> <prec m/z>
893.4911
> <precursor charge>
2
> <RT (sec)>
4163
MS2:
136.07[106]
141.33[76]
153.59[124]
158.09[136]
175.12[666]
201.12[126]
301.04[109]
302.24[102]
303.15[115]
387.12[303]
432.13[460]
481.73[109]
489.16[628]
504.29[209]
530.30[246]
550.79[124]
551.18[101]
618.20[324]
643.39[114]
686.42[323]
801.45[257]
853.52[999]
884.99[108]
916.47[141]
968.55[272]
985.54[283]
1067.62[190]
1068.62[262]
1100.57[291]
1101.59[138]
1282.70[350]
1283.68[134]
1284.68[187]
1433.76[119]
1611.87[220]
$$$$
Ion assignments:
175.12 y(1)
686.42 y(6)
801.45 y(7)
916.47 y(8)
1282.70 y(12)
504.29 b(4)
985.54 b(9)
1100.57 b(10)
550.79 b(10)^2
1284.68 b(12)
1611.87 b(15)
158.09 y(1)-17
884.99 p-17^2
136.07 Imm-Y
Best candidate: IAYRPAVVDDLALVDR [good]
Modifications: none; Chemical formula: C80H132N22O24; Monoisotopic mass: 1784.9785 Da; Precursor error: -6.1 ppm; Explained intensity: 40%; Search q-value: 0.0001; Protein match: Plasmid stabilization system (NITMOv2_2318, A0A0K2GCQ8); Position in protein: 6-21

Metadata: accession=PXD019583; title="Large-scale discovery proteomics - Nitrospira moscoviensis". The specimen is from Nitrospira moscoviensis. Conditions of this sample: run type: fraction series; strain: M-1; genome: NZ_CP011801.1; material: cells; medium: NOB mineral salts medium with nitrite; setting: membrane bioreactor, steady state; extract: soluble protein fraction, high pH reversed-phase fractionated; fraction: high pH fraction 4. The peptides come from proteins digested with trypsin. Spectrometer: Q Exactive.